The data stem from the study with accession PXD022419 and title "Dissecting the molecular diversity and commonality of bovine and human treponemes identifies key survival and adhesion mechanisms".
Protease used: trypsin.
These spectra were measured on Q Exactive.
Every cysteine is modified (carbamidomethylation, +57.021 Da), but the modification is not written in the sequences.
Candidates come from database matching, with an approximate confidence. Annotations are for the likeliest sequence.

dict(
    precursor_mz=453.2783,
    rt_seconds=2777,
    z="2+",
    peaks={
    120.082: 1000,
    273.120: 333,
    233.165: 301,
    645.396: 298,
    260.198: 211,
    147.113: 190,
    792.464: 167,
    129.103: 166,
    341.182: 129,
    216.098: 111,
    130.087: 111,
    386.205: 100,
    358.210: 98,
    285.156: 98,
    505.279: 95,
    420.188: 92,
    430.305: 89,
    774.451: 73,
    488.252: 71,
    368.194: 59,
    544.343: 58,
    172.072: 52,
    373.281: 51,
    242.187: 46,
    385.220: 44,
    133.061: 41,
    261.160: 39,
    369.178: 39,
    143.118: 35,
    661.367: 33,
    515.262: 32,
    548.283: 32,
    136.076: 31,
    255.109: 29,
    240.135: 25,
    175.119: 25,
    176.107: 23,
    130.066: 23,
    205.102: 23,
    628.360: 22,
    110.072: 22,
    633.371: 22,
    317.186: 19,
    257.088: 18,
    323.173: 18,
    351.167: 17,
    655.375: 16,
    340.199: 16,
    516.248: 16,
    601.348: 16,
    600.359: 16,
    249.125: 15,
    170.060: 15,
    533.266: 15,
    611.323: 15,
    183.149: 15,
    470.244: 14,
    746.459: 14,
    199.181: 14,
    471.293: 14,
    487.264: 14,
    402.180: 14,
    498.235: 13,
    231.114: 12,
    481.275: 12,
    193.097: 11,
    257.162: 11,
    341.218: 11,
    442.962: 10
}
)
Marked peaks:
147.113 y_1
260.198 y_2
373.281 y_3
430.305 y_4
544.343 y_5
645.396 y_6
792.464 y_7
261.160 b_2
129.103 y_1-H2O
130.087 y_1-NH3
242.187 y_2-H2O
774.451 y_7-H2O
515.262 b_5-H2O
516.248 b_5-NH3
233.165 a_2
172.072 internal-NG
216.098 internal-TN
231.114 internal-FT-H2O
249.125 internal-FT
255.109 internal-TNG-H2O
273.120 internal-TNG
285.156 internal-NGL
386.205 internal-TNGL
420.188 internal-FTNG
120.082 immonium F
Rank 1: IFTNGLLK
Reliability: secure, 98%
Precursor error: +4.2 ppm | Bond coverage: 7 of 7 | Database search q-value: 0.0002 | Precursor neutral mass: 904.542 Da | Residues the ladder does not order: none